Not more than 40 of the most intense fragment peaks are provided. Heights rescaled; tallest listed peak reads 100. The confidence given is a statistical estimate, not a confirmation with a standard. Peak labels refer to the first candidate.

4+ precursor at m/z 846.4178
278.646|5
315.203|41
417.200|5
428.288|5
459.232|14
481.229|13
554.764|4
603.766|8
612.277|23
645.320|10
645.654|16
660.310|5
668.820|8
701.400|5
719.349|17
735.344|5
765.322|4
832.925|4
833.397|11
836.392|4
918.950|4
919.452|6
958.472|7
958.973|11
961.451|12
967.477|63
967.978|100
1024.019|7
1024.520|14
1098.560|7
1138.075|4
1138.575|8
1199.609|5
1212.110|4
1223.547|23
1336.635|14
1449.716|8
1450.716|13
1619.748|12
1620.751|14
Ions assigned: 315.203 (y3), 428.288 (y4), 701.400 (y6), 1098.560 (y11), 1199.609 (y12), 1450.716 (y15), 832.925 (y17²⁺), 918.950 (y19²⁺), 967.477 (y20²⁺), 645.320 (y20³⁺), 1024.019 (y21²⁺), 1138.075 (y23²⁺), 459.232 (b5), 278.646 (b6²⁺), 719.349 (b7), 833.397 (b8), 417.200 (b8²⁺), 961.451 (b9), 481.229 (b9²⁺), 554.764 (b10²⁺), 1223.547 (b11), 612.277 (b11²⁺), 1336.635 (b12), 668.820 (b12²⁺), 1449.716 (b13), 1024.520 (y10-NH3), 603.766 (b11-NH3²⁺), 660.310 (b12-NH3²⁺), 958.472 (b18-NH3²⁺), 765.322 (int PYNQFD), 645.654 (y20³⁺+i), 919.452 (y19²⁺+i), 958.973 (b18-NH3²⁺+i), 967.978 (y20²⁺+i), 1138.575 (y23²⁺+i)
Leading candidate: TRGGSPYNQFDIIPGDTLGGHTGPAGDSWLPAK - confident, 99%
Modifications: none; Molecular formula: C150H224N42O48; Precursor mass error: +1.3 ppm; Explained intensity: 93%; Cleavages seen: 17 of 32; Precursor neutral mass: 3381.642 Da

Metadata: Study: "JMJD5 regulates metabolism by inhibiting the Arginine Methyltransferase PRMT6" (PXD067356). The study's record names Homo sapiens and Mus musculus. PAC digest on HILIC beads (KingFisher) with trypsin; nanoLC on 25 cm Aurora C18 column, 70 min gradient; Orbitrap Fusion Lumos, DIA mode (45 windows). Experimental condition: genotype: JMJD5 wild type. Enzyme used for proteolysis: trypsin. Instrument and fragmentation method: Orbitrap Fusion Lumos, HCD.